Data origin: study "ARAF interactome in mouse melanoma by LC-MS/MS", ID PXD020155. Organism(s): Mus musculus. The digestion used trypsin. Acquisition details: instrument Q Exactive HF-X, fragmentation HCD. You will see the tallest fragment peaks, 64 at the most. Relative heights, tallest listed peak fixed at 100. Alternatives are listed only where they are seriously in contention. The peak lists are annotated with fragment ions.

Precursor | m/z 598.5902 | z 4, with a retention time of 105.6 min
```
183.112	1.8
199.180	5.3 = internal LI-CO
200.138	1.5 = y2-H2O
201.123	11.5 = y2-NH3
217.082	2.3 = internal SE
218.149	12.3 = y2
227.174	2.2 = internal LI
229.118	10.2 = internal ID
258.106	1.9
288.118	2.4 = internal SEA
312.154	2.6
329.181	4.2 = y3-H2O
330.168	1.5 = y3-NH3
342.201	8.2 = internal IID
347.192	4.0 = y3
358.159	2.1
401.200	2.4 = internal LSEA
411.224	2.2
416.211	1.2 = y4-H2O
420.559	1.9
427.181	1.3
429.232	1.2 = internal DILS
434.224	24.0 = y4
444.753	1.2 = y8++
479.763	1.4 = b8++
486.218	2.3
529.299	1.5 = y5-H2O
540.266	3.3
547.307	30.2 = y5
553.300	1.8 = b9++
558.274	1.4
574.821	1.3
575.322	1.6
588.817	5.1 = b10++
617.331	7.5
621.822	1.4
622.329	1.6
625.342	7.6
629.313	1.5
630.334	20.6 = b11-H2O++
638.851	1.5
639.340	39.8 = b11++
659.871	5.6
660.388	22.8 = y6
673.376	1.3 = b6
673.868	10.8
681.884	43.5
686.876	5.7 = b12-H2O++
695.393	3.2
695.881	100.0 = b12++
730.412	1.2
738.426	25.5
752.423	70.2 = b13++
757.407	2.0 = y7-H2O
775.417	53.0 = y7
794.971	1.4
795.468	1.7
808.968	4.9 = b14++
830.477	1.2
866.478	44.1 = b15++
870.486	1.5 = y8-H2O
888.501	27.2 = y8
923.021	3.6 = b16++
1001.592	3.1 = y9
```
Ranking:
#1 LARFNAREFATLIIDILSEAK: 99%
Molecular formula: C109H179N29O31; Precursor mass error: -0.2 ppm; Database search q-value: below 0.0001; Species: Mus musculus